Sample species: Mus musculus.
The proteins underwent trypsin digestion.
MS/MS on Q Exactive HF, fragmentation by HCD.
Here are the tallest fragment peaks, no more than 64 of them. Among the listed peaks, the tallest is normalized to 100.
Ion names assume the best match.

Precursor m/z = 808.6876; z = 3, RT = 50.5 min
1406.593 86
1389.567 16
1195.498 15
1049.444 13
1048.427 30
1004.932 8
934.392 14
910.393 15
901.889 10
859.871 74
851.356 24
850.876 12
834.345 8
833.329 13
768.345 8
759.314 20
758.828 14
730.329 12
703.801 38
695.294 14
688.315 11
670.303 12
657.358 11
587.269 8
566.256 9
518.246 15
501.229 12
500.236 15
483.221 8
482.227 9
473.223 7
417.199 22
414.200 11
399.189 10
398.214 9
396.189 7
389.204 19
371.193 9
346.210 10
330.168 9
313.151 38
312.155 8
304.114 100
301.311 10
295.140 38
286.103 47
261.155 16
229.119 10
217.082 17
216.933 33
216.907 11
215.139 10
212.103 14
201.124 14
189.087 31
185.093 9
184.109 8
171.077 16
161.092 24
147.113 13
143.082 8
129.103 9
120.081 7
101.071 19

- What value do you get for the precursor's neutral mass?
  The value is 2423.041 Da, the product of (m/z − 1.00728) and 3.

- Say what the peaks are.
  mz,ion
147.113,y1+
261.155,y2+
398.214,y3+
730.329,y6+
934.392,y8+
1048.427,y9+
1195.498,y10+
1406.593,y12+
703.801,y12++
859.871,y15++
910.393,y16++
189.087,b2+
304.114,b3+
417.199,b4+
518.246,b5+
129.103,y1-H2O+
1389.567,y12-NH3+
695.294,y12-NH3++
758.828,y13-H2O++
759.314,y13-NH3++
851.356,y15-NH3++
901.889,y16-NH3++
171.077,b2-H2O+
286.103,b3-H2O+
399.189,b4-H2O+
500.236,b5-H2O+
587.269,b6-H2O+
688.315,b7-H2O+
161.092,a2+
389.204,a4+
184.109,int. PN-CO
185.093,int. PS
201.124,int. DL-CO
212.103,int. PN
215.139,int. LT
229.119,int. DL
295.140,int. PSQ-H2O
312.155,int. DLT-H2O
313.151,int. PSQ
330.168,int. DLT
414.200,int. TPSQ
101.071,imm Q
120.081,imm F

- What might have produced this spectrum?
  TSDLTSTPSQPNFNTCTQCHNK 99%

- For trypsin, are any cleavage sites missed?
  Missed sites: 0.

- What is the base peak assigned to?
  Ion b3+ is the peak at m/z 304.114: the first 3 residues (TSD), charge 1+.